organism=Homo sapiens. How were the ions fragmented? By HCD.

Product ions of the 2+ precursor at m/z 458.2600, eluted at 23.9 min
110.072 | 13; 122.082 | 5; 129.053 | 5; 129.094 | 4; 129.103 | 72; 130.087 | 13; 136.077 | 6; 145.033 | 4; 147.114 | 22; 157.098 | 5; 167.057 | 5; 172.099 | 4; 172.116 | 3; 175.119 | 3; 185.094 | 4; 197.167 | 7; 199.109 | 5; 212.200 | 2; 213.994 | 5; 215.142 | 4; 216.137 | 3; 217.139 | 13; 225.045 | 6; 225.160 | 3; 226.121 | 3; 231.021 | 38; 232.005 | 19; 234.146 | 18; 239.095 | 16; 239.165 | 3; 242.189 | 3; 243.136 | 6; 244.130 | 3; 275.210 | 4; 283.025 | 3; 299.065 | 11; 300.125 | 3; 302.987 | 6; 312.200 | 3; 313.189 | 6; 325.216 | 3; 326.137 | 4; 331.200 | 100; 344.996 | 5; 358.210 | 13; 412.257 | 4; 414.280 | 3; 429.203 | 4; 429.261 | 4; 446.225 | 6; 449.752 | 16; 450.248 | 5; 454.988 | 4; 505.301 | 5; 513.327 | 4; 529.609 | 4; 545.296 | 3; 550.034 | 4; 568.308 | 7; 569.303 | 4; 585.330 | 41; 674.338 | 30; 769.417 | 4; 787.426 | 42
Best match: KLEVDPSK (0.80); KIEVDPSK (0.05)
Leucine and isoleucine cannot be told apart here.
Measured neutral mass: 914.505 Da
Peak annotations, assuming the first:
147.114: y1
234.146: y2
331.200: y3
446.225: y4
545.296: y5
674.338: y6
787.426: y7
242.189: b2
585.330: b5
769.417: b7
129.103: y1-18
130.087: y1-17
216.137: y2-18
313.189: y3-18
429.203: y4-17
225.160: b2-17
568.308: b5-17
449.752: p-17^2
157.098: internal PS-28
185.094: internal PS
215.142: internal LE-28
243.136: internal LE